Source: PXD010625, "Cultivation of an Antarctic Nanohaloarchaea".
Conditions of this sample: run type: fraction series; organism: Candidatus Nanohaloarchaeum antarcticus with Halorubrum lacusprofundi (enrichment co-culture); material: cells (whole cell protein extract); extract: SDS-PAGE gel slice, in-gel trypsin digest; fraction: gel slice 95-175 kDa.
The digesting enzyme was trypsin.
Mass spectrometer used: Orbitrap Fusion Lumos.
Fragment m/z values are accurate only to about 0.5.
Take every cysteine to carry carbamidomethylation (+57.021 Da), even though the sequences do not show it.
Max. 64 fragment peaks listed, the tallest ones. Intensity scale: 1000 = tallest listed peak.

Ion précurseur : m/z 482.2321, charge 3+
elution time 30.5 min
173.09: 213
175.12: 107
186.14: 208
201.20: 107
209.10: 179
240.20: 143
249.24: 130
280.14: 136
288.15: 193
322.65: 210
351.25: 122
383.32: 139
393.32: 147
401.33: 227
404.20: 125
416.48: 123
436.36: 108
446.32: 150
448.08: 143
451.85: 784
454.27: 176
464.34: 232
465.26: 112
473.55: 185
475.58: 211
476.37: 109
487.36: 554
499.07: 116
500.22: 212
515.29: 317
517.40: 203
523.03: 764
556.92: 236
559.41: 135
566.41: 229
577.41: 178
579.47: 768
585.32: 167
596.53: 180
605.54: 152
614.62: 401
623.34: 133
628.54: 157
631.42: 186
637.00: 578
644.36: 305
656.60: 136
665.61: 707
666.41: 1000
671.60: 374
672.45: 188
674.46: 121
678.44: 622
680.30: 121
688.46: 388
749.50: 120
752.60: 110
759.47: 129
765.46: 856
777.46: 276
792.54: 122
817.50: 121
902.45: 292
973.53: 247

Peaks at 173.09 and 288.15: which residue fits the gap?
A difference of 115.06 is observed; it matches aspartate (D), residue mass 115.03.

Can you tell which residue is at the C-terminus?
R, that is, arginine.

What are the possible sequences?
DGDLAAHVSEQFR
Confidence: secure

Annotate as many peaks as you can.
666.41 y5; 765.46 y6; 451.85 y7²⁺; 579.47 y4 or y10²⁺; 523.03 y9²⁺; 665.61 y12²⁺; 637.00 y11²⁺; 487.36 y8²⁺; 902.45 y7; 973.53 y8; 401.33 b4; 173.09 b2; 288.15 b3; 454.27 b5-H2O; 383.32 y6²⁺ or b4-H2O; 680.30 b7; 175.12 y1

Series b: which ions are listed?
b2, b3, b4 and b7.